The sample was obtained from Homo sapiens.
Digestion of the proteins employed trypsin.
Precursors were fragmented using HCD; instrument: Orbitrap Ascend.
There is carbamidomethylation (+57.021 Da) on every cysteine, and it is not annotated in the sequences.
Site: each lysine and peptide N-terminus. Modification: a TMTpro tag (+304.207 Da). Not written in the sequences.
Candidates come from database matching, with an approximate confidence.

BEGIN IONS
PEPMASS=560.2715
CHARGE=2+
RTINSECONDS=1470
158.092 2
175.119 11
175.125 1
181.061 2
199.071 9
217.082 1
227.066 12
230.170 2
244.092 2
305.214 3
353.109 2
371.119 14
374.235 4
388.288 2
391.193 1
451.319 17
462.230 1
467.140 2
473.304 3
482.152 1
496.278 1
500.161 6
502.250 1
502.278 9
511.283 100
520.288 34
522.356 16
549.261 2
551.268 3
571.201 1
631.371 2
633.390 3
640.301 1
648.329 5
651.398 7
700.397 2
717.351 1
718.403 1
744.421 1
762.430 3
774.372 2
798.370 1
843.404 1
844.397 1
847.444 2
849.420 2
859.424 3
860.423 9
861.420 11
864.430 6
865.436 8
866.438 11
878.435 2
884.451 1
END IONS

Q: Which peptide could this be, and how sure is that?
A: S[Phospho]VSATDR [0.99]

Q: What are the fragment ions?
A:
mz,ion
175.119,y1
391.193,y3
462.230,y4
549.261,y5
648.329,y6
158.092,y1-NH3
473.304,b2-H3PO4
640.301,b3-H2O
631.371,b4-H3PO4
847.444,b6-H3PO4
511.283,parent-H3PO4 2+
551.268,parent-H2O 2+
305.214,tag ion